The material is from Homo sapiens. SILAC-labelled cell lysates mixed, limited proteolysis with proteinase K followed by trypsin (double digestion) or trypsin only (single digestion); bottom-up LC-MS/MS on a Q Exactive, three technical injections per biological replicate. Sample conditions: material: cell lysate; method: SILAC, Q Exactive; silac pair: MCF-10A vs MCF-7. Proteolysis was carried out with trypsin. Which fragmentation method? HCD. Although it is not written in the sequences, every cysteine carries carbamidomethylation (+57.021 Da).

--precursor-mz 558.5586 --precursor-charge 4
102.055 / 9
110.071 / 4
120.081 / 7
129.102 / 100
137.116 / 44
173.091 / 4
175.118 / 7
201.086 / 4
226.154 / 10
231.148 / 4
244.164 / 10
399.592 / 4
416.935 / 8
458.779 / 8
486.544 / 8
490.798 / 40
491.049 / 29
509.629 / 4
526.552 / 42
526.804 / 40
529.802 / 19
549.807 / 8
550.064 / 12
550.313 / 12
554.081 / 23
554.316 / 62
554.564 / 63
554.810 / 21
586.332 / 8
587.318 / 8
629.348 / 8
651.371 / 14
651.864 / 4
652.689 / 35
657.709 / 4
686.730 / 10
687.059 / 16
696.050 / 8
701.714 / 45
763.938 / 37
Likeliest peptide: KFAETQPKKDTPRKEKGSR (confidence 90%)
Modifications: none | Chemical formula: C96H163N31O30 | Matched intensity: 23% | Observed mass: 2230.205 Da | Order not shown by the fragments: A3-Q6, P7-K8, T11-S18
Identified fragments: y1 +R at 175.12, y11++ at 651.37, y13++ +PK at 763.94, y13+++ at 509.63, y17+++ at 652.69, y18+++ +F at 701.71, b9++ at 529.80, b10++ +D at 587.32, imm(E) at 102.06, imm(F) at 120.08